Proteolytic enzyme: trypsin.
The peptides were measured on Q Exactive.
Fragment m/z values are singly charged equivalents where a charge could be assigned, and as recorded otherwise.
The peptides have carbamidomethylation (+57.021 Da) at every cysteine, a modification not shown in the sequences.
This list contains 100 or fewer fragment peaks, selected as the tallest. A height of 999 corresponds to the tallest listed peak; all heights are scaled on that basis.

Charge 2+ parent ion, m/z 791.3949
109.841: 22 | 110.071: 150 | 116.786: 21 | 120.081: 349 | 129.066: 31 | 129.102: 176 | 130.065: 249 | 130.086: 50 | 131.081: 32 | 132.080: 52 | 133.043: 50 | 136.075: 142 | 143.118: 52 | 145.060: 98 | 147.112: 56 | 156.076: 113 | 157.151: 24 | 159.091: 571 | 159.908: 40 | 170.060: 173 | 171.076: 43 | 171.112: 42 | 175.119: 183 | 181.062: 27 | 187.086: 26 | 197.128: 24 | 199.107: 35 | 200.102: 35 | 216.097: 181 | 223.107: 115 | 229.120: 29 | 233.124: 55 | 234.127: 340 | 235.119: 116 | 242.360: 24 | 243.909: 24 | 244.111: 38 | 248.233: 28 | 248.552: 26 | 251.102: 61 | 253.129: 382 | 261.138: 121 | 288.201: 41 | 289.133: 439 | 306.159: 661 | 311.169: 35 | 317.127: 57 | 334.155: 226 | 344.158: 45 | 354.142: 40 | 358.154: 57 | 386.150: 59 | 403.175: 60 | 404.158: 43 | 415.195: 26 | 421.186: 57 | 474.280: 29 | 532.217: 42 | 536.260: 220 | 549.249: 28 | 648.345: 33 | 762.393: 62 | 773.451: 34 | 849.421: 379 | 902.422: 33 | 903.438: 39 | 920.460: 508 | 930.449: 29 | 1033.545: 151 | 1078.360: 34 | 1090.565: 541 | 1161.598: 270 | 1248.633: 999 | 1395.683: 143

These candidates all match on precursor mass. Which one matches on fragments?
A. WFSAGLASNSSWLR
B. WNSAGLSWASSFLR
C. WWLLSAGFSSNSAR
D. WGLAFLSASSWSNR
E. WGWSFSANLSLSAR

The answer is A.

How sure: high
Labelled peaks:
imm F: 120.081
int(AG): 129.066
int(GL-CO): 143.118
imm W: 159.091
int(GL): 171.112
y1: 175.119
int(SAG): 216.097
y2: 288.201
a2: 306.159
b2: 334.155
b3-H2O: 403.175
b3: 421.186
y3: 474.280
b5: 549.249
y5: 648.345
y6: 762.393
y7: 849.421
y8-NH3: 903.438
y8: 920.460
y9: 1033.545
y10: 1090.565
y11: 1161.598
y12: 1248.633
y13: 1395.683